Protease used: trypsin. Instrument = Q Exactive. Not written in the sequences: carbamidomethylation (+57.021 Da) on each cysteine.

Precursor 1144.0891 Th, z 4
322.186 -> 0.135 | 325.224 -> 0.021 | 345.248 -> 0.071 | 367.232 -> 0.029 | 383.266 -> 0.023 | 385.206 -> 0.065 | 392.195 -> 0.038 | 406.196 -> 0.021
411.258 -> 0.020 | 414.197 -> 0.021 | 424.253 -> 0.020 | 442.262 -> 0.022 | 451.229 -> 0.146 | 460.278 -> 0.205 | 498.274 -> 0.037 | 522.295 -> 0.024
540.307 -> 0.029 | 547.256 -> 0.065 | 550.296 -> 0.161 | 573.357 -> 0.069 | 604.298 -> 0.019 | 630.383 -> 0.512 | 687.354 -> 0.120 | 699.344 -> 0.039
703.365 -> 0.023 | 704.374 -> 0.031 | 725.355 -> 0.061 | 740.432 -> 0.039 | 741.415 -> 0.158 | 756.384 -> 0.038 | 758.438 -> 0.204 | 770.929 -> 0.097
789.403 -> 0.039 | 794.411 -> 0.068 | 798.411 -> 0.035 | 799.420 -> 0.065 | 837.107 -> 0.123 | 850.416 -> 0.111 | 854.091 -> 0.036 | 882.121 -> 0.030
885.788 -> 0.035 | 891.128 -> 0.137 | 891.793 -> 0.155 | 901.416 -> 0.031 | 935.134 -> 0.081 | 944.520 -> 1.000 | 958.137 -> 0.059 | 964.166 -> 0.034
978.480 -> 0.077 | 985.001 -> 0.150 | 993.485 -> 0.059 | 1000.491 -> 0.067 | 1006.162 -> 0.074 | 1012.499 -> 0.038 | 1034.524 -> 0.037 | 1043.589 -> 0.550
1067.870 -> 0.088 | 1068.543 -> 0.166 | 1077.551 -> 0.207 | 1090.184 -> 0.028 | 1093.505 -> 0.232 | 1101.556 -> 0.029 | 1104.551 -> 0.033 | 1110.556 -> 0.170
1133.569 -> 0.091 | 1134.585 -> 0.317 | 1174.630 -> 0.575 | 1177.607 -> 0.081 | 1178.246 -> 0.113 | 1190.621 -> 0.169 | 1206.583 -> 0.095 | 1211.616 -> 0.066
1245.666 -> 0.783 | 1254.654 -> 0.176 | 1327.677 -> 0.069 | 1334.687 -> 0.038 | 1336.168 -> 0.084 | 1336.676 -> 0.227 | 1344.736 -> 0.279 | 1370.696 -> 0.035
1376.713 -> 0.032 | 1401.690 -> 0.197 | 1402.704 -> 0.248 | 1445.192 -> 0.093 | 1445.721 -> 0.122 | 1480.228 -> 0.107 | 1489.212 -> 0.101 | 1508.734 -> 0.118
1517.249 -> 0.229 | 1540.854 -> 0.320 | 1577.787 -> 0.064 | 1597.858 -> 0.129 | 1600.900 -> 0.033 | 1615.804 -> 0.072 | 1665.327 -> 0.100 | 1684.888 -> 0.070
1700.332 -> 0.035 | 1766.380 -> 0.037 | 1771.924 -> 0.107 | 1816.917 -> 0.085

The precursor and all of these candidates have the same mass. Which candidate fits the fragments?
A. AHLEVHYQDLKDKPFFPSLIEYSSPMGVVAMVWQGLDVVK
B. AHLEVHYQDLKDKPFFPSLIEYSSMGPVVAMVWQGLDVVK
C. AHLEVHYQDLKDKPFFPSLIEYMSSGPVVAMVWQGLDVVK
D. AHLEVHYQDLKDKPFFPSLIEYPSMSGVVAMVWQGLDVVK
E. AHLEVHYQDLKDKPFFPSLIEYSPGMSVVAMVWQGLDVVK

Chosen: C (AHLEVHYQDLKDKPFFPSLIEYMSSGPVVAMVWQGLDVVK). Matched b and y fragment ions: 32 for A, 36 for B, 40 for C, 32 for D and 32 for E.

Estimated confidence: 0.99
Identified fragments:
* 322.186 = b(3)
* 345.248 = y(3)
* 367.232 = internal PVVA
* 385.206 = internal GLDV
* 392.195 = internal PFF
* 406.196 = internal IEY
* 411.258 = internal PSLI
* 414.197 = internal QGLD
* 442.262 = y(4)-H2O
* 451.229 = b(4)
* 460.278 = y(4)
* 498.274 = internal PVVAM
* 522.295 = y(9)^2
* 547.256 = b(9)^2
* 550.296 = b(5)
* 573.357 = y(5)
* 630.383 = y(6)
* 687.354 = b(6)
* 703.365 = internal PSLIEY
* 725.355 = b(12)^2
* 740.432 = y(7)-H2O
* 741.415 = y(7)-NH3
* 758.438 = y(7)
* 770.929 = y(14)^2
* 789.403 = b(13)^2
* 850.416 = b(7)
* 891.128 = b(22)^3
* 944.520 = y(8)
* 978.480 = b(8)
* 985.001 = b(16)^2
* 1043.589 = y(9)
* 1068.543 = b(18)-NH3^2
* 1093.505 = b(9)
* 1133.569 = b(19)^2
* 1174.630 = y(10)
* 1177.607 = b(31)^3
* 1206.583 = b(10)
* 1245.666 = y(11)
* 1254.654 = b(21)^2
* 1327.677 = b(22)-NH3^2
* 1334.687 = b(11)
* 1336.168 = b(22)^2
* 1336.676 = b(22)^2 isotope
* 1344.736 = y(12)
* 1376.713 = y(25)^2
* 1401.690 = b(23)^2
* 1445.192 = b(24)^2
* 1480.228 = b(25)-NH3^2
* 1508.734 = b(26)-NH3^2
* 1517.249 = b(26)^2
* 1540.854 = y(14)
* 1577.787 = b(13)
* 1597.858 = y(15)
* 1684.888 = y(16)
* 1700.332 = b(30)^2
* 1771.924 = y(17)